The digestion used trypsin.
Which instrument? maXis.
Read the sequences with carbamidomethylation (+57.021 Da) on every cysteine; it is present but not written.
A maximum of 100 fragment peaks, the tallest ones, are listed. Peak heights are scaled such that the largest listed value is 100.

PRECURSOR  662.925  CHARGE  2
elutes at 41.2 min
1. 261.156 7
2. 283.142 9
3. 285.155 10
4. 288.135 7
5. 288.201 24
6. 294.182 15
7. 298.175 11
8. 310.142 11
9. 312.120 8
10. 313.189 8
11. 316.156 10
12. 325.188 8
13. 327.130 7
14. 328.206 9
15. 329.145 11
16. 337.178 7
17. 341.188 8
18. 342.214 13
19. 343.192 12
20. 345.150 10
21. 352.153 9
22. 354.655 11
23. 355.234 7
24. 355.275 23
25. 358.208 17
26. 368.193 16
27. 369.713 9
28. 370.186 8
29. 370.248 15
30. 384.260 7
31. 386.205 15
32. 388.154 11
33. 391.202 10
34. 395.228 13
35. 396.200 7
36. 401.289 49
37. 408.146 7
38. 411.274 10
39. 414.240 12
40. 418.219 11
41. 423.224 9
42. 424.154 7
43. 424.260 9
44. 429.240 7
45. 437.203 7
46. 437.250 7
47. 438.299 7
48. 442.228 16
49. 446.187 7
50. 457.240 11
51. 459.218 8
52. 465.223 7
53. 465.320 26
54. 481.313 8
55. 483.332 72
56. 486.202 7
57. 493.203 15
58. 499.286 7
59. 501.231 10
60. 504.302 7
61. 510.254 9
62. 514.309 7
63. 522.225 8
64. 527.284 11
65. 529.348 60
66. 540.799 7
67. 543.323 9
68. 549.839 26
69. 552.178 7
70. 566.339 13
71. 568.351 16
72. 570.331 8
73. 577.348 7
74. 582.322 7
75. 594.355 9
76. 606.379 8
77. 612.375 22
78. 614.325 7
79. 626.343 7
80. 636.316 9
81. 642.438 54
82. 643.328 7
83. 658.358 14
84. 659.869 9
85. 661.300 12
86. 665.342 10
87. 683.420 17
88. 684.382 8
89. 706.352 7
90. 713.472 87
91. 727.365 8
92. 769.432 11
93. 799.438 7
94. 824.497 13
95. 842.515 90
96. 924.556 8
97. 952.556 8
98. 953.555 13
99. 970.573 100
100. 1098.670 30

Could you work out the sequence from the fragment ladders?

Neutral precursor mass: 1323.835 Da, from m/z 662.925 at charge 2+.

y series, read from the C-terminus, beginning at water plus a proton (19.018):
y2 288.201: +269.183 = a gap consistent with L/I + R
y3 401.289: +113.088 = L/I
y4 529.348: +128.059 = Q
y5 642.438: +113.090 = L/I
y6 713.472: +71.034 = A
y7 842.515: +129.043 = E
y8 970.573: +128.058 = Q
y9 1098.670: +128.097 = K
Step from the last y ion to MH+: 226.17 = tentatively L/I + L/I

We read the b series from the N-terminus, starting from a proton (1.007):
b(n) 355.275: +354.268 = a gap, not read here
b(n) 483.332: +128.057 = Q
b(n) 612.375: +129.043 = E
b(n) 683.420: +71.045 = A
b(n) 924.556: +241.136 = a gap consistent with L/I + Q
Last b -> MH+ - H2O (whole peptide): 382.28 = a gap, not read here

Sequence with mass gaps: <226.17>KQEALQL<269.183>. L = Leu or Ile.

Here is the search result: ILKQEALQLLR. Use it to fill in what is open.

IL weighs 226.168, for the gap of 226.17.
LR weighs 269.185, for the gap of 269.183.
Peptide mass: 1323.824 Da (calculated).

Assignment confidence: near certain, 99%
Peaks accounted for:
ion	m/z
y8	970.573
y7	842.515
y6	713.472
b4	483.332
y4	529.348
y5	642.438
y3	401.289
y9	1098.670
b4-H2O	465.320
y9^2	549.839
y2	288.201
b3	355.275
b5	612.375
b6	683.420
internal KQE-H2O	368.193
internal KQE	386.205
internal LKQ	370.248
y8-NH3	953.555
b6^2	342.214
y7-H2O	824.497
b5-NH3^2	298.175
internal KQEA	457.240
internal QEA	329.145
b8	924.556
y8-H2O	952.556
y10^2	606.379
internal ALQ	313.189
y3-NH3	384.260
internal LQL	355.234